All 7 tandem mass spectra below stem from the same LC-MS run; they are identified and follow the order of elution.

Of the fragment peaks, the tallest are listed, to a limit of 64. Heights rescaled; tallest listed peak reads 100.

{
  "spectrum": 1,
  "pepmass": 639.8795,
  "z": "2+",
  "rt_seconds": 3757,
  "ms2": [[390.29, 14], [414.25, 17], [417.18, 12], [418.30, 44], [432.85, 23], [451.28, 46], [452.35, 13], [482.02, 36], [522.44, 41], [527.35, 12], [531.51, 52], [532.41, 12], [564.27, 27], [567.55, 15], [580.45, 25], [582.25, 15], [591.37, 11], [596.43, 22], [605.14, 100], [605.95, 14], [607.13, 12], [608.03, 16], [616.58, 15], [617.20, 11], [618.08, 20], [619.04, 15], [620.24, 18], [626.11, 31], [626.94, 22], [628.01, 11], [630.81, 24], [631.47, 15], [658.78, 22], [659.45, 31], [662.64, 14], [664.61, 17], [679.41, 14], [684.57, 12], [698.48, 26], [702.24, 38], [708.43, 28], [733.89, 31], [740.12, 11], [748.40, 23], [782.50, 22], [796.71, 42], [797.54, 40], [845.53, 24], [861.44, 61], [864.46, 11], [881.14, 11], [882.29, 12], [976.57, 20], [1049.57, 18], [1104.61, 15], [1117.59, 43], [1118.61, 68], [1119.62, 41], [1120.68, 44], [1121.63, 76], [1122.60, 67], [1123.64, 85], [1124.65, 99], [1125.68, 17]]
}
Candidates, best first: {"(+304.21)-LIQSVMGAR": 0.90}
Modified residues: a TMTpro tag on the N-terminus
Share of listed intensity explained: 19%
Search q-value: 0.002
Peak identities: 620.24 = y6; 748.40 = y7 +Q; 861.44 = y8 +I; 418.30 = b1 +(+304.21)-L; 531.51 = b2 +I; 659.45 = b3 +Q; 845.53 = b5 +SV; 976.57 = b6 +M; 1104.61 = b8 +GA; 417.18 = y4-NH3; 390.29 = a1; 630.81 = precursor-H2O^2+; 532.41 = b2 isotope

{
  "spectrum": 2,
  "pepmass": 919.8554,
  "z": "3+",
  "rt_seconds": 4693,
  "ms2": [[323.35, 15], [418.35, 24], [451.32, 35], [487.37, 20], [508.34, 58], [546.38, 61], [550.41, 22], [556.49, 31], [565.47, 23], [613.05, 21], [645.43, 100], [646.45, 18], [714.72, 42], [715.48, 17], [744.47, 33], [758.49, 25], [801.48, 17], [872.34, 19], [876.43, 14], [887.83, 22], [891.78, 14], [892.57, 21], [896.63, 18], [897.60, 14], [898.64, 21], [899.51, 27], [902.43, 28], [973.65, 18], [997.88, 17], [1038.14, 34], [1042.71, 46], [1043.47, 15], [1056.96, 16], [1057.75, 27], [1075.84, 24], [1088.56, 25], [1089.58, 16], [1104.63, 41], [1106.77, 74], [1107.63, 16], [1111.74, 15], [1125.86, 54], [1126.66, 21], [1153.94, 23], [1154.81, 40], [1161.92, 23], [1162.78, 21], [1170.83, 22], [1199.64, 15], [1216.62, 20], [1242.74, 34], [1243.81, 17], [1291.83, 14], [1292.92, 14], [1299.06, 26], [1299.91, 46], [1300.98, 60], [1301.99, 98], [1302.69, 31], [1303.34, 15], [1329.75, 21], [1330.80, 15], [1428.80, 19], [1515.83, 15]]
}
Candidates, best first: {"(+304.21)-LQPASLQSLWLQDTQVHGK(+304.21)": 0.99}
Modified residues: a TMTpro tag on the N-terminus and a TMTpro tag on K19
Share of listed intensity explained: 53%
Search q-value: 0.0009
Peak identities: 451.32 = y1 +K(+304.21); 508.34 = y2 +G; 645.43 = y3 +H; 323.35 = y3^2+; 744.47 = y4 +V; 973.65 = y6 +TQ; 487.37 = y6^2+; 1088.56 = y7 +D; 1216.62 = y8 +Q; 1329.75 = y9 +L; 1515.83 = y10 +W; 758.49 = y10^2+; 1106.77 = y17^2+; 1170.83 = y18^2+ +Q; 418.35 = b1 +(+304.21)-L; 546.38 = b2 +Q; 801.48 = b5 +PAS; 1042.71 = b7 +LQ; 565.47 = b8^2+ +S; 1242.74 = b9 +L; 1428.80 = b10 +W; 714.72 = b10^2+; 1056.96 = b16^2+; 1125.86 = b17^2+ +H; 1199.64 = y8-NH3; 896.63 = b6-H2O; 1111.74 = b8-H2O; 613.05 = b9-H2O^2+; 646.45 = y3 isotope; 1089.58 = y7 isotope; 1243.81 = b9 isotope; 1330.80 = y9 isotope

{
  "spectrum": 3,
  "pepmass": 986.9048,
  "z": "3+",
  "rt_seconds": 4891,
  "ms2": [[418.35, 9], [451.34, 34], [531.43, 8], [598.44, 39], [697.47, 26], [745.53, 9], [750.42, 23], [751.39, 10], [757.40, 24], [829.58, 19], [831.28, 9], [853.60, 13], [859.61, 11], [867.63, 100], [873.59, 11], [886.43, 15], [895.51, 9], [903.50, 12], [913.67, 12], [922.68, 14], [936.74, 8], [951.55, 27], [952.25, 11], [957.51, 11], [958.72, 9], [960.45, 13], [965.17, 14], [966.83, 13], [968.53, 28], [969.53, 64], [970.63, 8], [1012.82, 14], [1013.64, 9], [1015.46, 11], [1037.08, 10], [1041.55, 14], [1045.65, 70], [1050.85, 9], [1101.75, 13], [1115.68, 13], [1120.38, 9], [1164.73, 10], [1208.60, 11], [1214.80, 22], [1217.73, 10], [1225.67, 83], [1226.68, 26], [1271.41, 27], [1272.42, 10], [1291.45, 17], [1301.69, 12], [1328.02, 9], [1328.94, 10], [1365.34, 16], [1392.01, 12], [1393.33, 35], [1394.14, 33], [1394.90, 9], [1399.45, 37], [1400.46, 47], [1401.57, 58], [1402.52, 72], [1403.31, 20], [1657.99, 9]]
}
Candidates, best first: {"(+304.21)-LITINQQWK(+304.21)PIEELQNVQR": 0.99}
Modified residues: a TMTpro tag on the N-terminus and a TMTpro tag on K9
Share of listed intensity explained: 39%
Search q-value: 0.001
Peak identities: 757.40 = y6; 886.43 = y7 +E; 1015.46 = y8 +E; 1225.67 = y10 +PI; 1657.99 = y11 +K(+304.21); 829.58 = y11^2+; 922.68 = y12^2+ +W; 1050.85 = y14^2+ +QQ; 1214.80 = y17^2+ +TIN; 1271.41 = y18^2+ +I; 418.35 = b1 +(+304.21)-L; 531.43 = b2 +I; 745.53 = b4 +TI; 859.61 = b5 +N; 1115.68 = b7 +QQ; 1301.69 = b8 +W; 867.63 = b9^2+ +K(+304.21); 1037.08 = b12^2+ +PIE; 1101.75 = b13^2+ +E; 1328.94 = b17^2+; 913.67 = y12-H2O^2+; 969.53 = b6-H2O; 970.63 = b6-H2O isotope; 1226.68 = y10 isotope

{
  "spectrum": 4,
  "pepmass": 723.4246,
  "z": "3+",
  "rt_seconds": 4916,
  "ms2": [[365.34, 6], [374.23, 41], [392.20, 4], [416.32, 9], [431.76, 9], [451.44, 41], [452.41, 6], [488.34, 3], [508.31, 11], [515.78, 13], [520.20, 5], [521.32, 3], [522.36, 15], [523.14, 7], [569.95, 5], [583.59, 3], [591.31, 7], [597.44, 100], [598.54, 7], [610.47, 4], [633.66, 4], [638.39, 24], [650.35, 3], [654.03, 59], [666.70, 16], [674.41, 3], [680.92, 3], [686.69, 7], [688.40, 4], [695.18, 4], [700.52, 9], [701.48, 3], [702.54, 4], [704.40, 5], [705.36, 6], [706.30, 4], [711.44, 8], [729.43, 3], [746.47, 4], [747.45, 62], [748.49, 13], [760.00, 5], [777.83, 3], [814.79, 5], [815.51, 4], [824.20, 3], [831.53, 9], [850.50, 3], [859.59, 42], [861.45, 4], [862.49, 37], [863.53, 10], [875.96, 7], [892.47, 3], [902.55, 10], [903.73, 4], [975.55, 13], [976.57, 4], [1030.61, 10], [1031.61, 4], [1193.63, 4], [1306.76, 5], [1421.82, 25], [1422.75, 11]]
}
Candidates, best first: {"(+304.21)-AQTILAQYLDPQAK(+304.21)": 0.99}
Modified residues: a TMTpro tag on the N-terminus and a TMTpro tag on K14
Share of listed intensity explained: 78%
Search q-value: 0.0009
Peak identities: 451.44 = y1 +K(+304.21); 522.36 = y2 +A; 650.35 = y3 +Q; 747.45 = y4 +P; 374.23 = y4^2+; 862.49 = y5 +D; 431.76 = y5^2+; 975.55 = y6 +L; 488.34 = y6^2+; 569.95 = y7^2+ +Y; 831.53 = b5; 416.32 = b5^2+; 902.55 = b6 +A; 1030.61 = b7 +Q; 515.78 = b7^2+; 1193.63 = b8 +Y; 597.44 = b8^2+; 1306.76 = b9 +L; 654.03 = b9^2+; 1421.82 = b10 +D; 711.44 = b10^2+; 760.00 = b11^2+ +P; 859.59 = b13^2+ +QA; 729.43 = y4-H2O; 700.52 = b4-H2O; 702.54 = b10-H2O^2+; 850.50 = b13-H2O^2+; 452.41 = y1 isotope; 748.49 = y4 isotope; 863.53 = y5 isotope; 903.73 = b6 isotope; 976.57 = y6 isotope; 1031.61 = b7 isotope; 1422.75 = b10 isotope

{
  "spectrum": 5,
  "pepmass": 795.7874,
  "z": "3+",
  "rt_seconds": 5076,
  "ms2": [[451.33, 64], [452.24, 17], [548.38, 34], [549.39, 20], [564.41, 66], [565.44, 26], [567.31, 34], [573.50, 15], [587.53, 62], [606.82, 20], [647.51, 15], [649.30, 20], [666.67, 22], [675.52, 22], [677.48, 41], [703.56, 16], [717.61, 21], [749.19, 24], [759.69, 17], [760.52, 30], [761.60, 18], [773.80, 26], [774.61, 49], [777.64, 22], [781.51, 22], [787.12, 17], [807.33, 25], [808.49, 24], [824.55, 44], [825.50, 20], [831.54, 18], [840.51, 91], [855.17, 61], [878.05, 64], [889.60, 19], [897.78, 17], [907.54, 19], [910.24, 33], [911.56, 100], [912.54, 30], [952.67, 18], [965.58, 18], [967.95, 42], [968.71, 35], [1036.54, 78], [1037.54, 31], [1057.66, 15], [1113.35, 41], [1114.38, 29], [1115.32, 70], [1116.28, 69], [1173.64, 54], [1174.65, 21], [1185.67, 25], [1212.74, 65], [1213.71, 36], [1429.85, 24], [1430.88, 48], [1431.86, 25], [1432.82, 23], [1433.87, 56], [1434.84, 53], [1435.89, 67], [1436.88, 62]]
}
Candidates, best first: {"(+304.21)-FDLQVEHPYQFLLK(+304.21)": 0.99}
Modified residues: a TMTpro tag on the N-terminus and a TMTpro tag on K14
Share of listed intensity explained: 49%
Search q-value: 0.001
Peak identities: 451.33 = y1 +K(+304.21); 564.41 = y2 +L; 677.48 = y3 +L; 824.55 = y4 +F; 952.67 = y5 +Q; 1212.74 = y7 +PY; 606.82 = y7^2+; 675.52 = y8^2+ +H; 910.24 = y12^2+; 567.31 = b2 +(+304.21)-FD; 907.54 = b5 +LQV; 1036.54 = b6 +E; 1173.64 = b7 +H; 587.53 = b7^2+; 1433.87 = b9 +PY; 717.61 = b9^2+; 781.51 = b10^2+ +Q; 855.17 = b11^2+ +F; 911.56 = b12^2+ +L; 889.60 = b5-H2O; 967.95 = b13^2+ or y13^2+; 565.44 = y2 isotope; 825.50 = y4 isotope; 1037.54 = b6 isotope; 1174.65 = b7 isotope; 1213.71 = y7 isotope; 1434.84 = b9 isotope

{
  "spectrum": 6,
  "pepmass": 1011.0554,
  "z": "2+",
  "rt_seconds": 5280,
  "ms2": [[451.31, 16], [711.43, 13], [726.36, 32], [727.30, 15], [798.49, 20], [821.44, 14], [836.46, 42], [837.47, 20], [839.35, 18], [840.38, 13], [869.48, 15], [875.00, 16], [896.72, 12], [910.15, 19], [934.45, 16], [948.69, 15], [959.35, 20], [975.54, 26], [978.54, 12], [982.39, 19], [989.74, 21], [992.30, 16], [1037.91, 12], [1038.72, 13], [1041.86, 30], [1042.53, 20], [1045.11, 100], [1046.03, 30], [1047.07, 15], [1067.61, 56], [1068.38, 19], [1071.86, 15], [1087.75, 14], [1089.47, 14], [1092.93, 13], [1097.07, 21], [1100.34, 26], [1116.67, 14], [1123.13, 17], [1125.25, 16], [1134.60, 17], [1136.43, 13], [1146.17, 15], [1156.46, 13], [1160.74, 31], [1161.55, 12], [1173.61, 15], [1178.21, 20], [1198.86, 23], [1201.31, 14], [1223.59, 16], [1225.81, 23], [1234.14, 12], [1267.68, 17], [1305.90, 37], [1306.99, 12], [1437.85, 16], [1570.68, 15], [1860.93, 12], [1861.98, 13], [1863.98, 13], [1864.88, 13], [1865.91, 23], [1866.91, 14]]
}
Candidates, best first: {"(+304.21)-GGELC(+57.02)LSMASFLK(+304.21)": 0.90}
Modified residues: a TMTpro tag on the N-terminus, carbamidomethylation on C5 and a TMTpro tag on K13
Share of listed intensity explained: 12%
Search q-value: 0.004
Peak identities: 451.31 = y1 +K(+304.21); 711.43 = y3 +FL; 798.49 = y4 +S; 869.48 = y5 +A; 1087.75 = y7 +SM; 821.44 = b5; 934.45 = b6 +L; 1223.59 = b9 +SMA; 1570.68 = b12 +SFL; 1134.60 = b8-H2O

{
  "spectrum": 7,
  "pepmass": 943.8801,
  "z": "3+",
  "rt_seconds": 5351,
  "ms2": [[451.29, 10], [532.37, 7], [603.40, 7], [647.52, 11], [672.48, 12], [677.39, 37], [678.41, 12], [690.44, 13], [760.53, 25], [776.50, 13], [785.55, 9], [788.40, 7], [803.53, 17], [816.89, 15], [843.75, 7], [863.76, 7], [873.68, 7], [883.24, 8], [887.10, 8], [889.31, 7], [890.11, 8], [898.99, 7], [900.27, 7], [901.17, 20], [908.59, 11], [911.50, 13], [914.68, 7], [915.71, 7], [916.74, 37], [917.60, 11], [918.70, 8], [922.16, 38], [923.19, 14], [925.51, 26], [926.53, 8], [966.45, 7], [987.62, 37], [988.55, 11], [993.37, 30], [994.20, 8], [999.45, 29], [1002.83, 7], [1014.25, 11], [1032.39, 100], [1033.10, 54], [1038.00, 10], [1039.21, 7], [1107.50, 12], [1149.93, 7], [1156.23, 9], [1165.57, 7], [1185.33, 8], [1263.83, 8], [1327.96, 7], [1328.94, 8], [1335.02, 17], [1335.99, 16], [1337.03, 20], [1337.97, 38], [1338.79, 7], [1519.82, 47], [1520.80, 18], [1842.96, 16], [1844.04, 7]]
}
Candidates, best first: {"(+304.21)-GVAASLLAPLLPEGIK(+304.21)EEEER": 0.99}
Modified residues: a TMTpro tag on the N-terminus and a TMTpro tag on K16
Share of listed intensity explained: 37%
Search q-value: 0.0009
Peak identities: 1519.82 = y10; 760.53 = y10^2+; 816.89 = y11^2+ +L; 873.68 = y12^2+ +L; 1842.96 = y13 +P; 922.16 = y13^2+; 1014.25 = y15^2+ +LA; 1149.93 = y18^2+ +ASL; 1185.33 = y19^2+ +A; 532.37 = b3 +(+304.21)-GVA; 603.40 = b4 +A; 690.44 = b5 +S; 803.53 = b6 +L; 916.74 = b7 +L; 987.62 = b8 +A; 1263.83 = b19^2+; 672.48 = b5-H2O; 785.55 = b6-H2O; 788.40 = b14-H2O^2+; 917.60 = b7 isotope; 988.55 = b8 isotope; 1520.80 = y10 isotope; 1844.04 = y13 isotope

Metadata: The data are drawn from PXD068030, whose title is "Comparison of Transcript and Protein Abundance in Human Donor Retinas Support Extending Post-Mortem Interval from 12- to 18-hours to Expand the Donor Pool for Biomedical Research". Biological source: Homo sapiens. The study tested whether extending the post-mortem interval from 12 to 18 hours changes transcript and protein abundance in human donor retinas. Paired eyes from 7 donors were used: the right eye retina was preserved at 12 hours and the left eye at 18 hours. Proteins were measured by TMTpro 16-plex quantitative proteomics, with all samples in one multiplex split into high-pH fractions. Sample details: material: retina (macular punch inferior to fovea); mixed in multiplex: post-mortem interval 12 h and 18 h, 7 donors; fraction: high pH fraction 33% acetonitrile. The digest was prepared with trypsin. Note that the data were acquired on Orbitrap Eclipse with CID fragmentation. Low-resolution MS/MS; allow 0.5 m/z on fragment masses.